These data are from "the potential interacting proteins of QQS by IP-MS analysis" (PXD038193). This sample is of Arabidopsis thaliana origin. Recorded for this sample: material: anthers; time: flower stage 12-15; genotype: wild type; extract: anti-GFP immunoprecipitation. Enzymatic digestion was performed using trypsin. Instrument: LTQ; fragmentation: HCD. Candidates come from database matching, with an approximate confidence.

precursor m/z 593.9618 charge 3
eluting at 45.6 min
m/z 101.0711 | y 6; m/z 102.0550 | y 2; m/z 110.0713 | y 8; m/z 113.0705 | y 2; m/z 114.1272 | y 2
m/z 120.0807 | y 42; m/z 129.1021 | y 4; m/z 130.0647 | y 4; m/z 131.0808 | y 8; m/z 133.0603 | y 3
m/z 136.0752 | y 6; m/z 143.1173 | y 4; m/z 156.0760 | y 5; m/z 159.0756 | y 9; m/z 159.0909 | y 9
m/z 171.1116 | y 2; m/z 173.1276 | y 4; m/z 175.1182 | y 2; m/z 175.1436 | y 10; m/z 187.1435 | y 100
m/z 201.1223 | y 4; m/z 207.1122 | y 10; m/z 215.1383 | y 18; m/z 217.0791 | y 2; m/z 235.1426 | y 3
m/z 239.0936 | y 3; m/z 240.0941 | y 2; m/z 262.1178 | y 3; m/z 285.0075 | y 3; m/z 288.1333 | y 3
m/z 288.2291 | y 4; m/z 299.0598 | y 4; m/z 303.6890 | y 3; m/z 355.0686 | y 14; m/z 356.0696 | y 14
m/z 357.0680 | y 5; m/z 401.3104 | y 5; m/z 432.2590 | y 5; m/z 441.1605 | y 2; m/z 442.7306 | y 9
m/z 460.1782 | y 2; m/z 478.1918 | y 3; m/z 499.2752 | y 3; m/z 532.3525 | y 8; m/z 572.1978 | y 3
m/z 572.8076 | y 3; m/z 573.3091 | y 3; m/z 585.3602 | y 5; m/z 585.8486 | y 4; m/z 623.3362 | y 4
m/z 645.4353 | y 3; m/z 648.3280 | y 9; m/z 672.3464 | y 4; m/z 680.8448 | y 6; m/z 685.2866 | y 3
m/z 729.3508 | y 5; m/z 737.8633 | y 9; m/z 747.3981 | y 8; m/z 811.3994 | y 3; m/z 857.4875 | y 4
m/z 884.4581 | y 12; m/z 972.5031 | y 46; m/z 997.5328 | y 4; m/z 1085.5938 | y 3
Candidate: ASFNDTFIHVTDLSGR
Assignment confidence: 0.99
Modifications: none
Monoisotopic mass: 1778.8588 Da
Precursor mass error: +2.7 ppm
Share of listed intensity explained: 31%
Bond coverage: 11 of 15
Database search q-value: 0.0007
Residues the ladder does not order: A1-S2, T11-D12, L13-G15
Fragment matches: 120.0807 is immonium F; 884.4581 is y8; 648.3280 is y6; 737.8633 is y13^2; 442.7306 is y8^2; 159.0756 is b2; 131.0808 is a2; 110.0713 is immonium H; 747.3981 is y7; 680.8448 is y12^2; 729.3508 is y13-17^2; 432.2590 is y4; 623.3362 is y11^2; 997.5328 is y9; 811.3994 is y14^2; 573.3091 is y10^2+i; 572.8076 is y10^2; 499.2752 is y9^2; 288.1333 is b3-18; 478.1918 is internal FNDT; 175.1182 is y1